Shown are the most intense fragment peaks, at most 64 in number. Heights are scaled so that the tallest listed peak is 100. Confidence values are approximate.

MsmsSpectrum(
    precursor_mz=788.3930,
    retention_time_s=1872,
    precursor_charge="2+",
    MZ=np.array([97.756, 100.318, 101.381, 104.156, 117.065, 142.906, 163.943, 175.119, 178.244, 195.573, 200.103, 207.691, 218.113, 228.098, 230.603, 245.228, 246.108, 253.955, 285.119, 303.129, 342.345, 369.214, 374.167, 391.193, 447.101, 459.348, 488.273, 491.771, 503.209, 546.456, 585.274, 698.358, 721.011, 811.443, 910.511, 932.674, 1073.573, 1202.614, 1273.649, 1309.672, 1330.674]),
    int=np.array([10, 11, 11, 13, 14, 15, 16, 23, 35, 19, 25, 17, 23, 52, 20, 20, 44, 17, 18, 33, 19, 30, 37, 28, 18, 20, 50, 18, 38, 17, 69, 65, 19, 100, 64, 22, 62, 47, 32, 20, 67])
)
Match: (cam)-STGAEYVILGHSER
Conf.: 0.75
Also possible: another sequence or form - 0.25
Peak identities:
- a1, 117.07
- y1, 175.12
- a2, 218.11
- b2-H2O, 228.10
- b2, 246.11
- b3-H2O, 285.12
- b3, 303.13
- b4, 374.17
- y3, 391.19
- b5, 503.21
- y5, 585.27
- y6, 698.36
- y7, 811.44
- y8, 910.51
- y9, 1073.57
- y10, 1202.61
- y11, 1273.65
- y12, 1330.67

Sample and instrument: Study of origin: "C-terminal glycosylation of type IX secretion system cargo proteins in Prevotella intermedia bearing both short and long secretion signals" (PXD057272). Taxonomy: Prevotella intermedia ATCC 25611 = DSM 20706. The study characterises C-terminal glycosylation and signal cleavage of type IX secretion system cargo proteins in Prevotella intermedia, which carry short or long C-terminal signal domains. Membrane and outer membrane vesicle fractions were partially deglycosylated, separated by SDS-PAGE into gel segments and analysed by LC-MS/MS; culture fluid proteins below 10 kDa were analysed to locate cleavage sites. Recorded for this sample: strain: ATCC 25611; medium: brain-heart infusion and tryptic soy broth with hemin, vitamin K and cysteine; time: 24 h growth. The digest was prepared with trypsin. Measured on Orbitrap Fusion Lumos.